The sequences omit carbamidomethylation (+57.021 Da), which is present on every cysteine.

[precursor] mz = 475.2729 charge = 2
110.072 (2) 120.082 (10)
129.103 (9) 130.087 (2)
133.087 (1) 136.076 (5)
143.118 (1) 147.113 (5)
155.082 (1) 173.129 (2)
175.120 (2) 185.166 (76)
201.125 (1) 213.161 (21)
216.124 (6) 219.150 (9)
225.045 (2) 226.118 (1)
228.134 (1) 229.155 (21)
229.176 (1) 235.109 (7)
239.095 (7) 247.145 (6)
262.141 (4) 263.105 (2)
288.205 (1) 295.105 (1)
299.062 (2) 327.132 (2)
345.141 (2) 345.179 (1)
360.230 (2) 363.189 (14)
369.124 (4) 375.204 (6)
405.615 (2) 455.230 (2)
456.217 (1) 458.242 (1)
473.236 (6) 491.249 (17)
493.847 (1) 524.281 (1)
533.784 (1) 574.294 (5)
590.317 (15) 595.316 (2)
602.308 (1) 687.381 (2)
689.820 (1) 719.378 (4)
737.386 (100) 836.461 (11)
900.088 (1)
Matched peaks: 147.113 y1; 262.141 y2; 363.189 y3; 491.249 y4; 590.317 y5; 737.386 y6; 836.461 y7; 213.161 b2; 360.230 b3; 129.103 y1-H2O; 130.087 y1-NH3; 345.179 y3-H2O; 473.236 y4-H2O; 719.378 y6-H2O; 185.166 a2; 219.150 VF-CO internal; 228.134 VQ internal; 247.145 VF internal; 327.132 QTD-H2O internal; 345.141 QTD internal; 375.204 FVQ internal; 120.082 immonium F
Suggested sequence: LVFVQTDK (99%)
Formula: C44H72N10O13; Theoretical neutral mass: 948.5280 Da; Precursor mass error: +3.4 ppm; Bond coverage: 7 of 7; Precursor neutral mass: 948.531 Da; Order not fixed by the main ion series: none

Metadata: Sample species: Homo sapiens. The spectra were recorded with HCD fragmentation.